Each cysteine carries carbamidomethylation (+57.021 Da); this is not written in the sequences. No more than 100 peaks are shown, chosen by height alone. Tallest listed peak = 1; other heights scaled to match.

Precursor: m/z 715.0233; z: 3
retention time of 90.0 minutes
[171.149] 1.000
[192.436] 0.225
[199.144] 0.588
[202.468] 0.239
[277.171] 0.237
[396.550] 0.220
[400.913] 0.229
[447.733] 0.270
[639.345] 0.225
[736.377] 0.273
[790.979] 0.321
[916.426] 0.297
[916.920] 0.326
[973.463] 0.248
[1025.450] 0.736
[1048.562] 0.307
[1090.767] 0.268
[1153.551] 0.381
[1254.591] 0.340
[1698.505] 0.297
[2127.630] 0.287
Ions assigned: 171.149 -> a(2)+ | 199.144 -> b(2)+ | 916.426 -> y(15)++ | 916.920 -> y(15)++ iso1 | 1025.450 -> y(8)+ | 1153.551 -> y(9)+ | 1254.591 -> y(10)+
Shortlist:
1. VVLGEYDLTKDDSYEQIR [0.90]
PTMs: none | Calculated monoisotopic mass: 2142.0481 Da | Error: -0.0 ppm | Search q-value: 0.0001 | Precursor neutral mass: 2142.048 Da

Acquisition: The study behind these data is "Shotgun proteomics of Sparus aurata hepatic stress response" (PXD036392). Sample organism: Sparus aurata. Conditions of this sample: material: liver; trial: overcrowding; time: 54 days. Cleavage enzyme: trypsin. Measurements were performed with Q Exactive as the instrument.